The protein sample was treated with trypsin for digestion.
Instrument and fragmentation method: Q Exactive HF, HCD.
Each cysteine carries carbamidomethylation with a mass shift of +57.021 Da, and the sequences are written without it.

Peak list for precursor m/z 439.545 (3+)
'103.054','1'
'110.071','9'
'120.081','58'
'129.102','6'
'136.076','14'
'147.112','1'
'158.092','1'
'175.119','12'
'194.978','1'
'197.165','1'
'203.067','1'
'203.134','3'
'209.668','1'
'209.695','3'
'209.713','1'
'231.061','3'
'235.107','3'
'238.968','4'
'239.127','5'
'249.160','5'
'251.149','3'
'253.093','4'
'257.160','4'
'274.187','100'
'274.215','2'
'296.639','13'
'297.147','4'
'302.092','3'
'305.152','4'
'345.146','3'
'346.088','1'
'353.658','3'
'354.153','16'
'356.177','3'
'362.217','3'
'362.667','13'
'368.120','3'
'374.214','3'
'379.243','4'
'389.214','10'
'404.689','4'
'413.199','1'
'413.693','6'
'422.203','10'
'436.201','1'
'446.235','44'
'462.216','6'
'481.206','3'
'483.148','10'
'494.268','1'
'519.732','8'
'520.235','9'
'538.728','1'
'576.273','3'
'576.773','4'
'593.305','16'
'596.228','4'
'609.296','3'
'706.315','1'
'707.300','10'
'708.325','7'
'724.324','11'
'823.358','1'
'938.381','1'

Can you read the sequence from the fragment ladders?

At charge 3+, a precursor m/z of 439.545 gives a neutral mass of 1315.613 Da.

y-ion ladder, read starting at the C-terminus, from H2O plus a proton (19.018):
y1 175.119: +156.101 = R
y2 274.187: +99.068 = V
y3 389.214: +115.027 = D
y4 446.235: +57.021 = G
y5 593.305: +147.070 = F
y6 708.325: +115.020 = D
y7 823.358: +115.033 = D
y8 938.381: +115.023 = D
End of the y ladder to MH+: 378.24 = a gap, left open

Here is the b series, read from the N-terminus and starting from a proton (1.007):
b ion 379.243: +378.236 = a gap, left open
b ion 494.268: +115.025 = D
b ion 609.296: +115.028 = D
b ion 724.324: +115.028 = D

Result: [378.236]DDDFGDVR, incomplete where a mass is shown.

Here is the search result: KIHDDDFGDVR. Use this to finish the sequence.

- KIH: calculated 378.238, observed 378.236
The peptide's calculated mass is 1315.616 Da.

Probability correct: 0.99
Explained peaks: 274.187 = y2 | 120.081 = imm. F | 446.235 = y4 | 354.153 = b6-NH3 2+ | 593.305 = y5 | 296.639 = b5-NH3 2+ | 362.667 = b6 2+ | 175.119 = y1 | 724.324 = b6 | 483.148 = int HDDD | 389.214 = y3 | 707.300 = b6-NH3 | 110.071 = imm. H | 708.325 = y6 | 239.127 = b4-NH3 2+ | 305.152 = b5 2+ | 379.243 = b3 | 253.093 = int HD | 257.160 = y2-NH3 | 251.149 = int IH | 362.217 = b3-NH3 | 576.273 = y5-NH3 | 231.061 = int DD | 609.296 = b5 | 368.120 = int HDD | 353.658 = b6-H2O 2+ | 481.206 = int IHDD | 823.358 = y7 | 346.088 = int DDD | 158.092 = y1-NH3 | 938.381 = y8 | 706.315 = b6-H2O | 494.268 = b4 | 203.067 = int DD-CO | 436.201 = b7 2+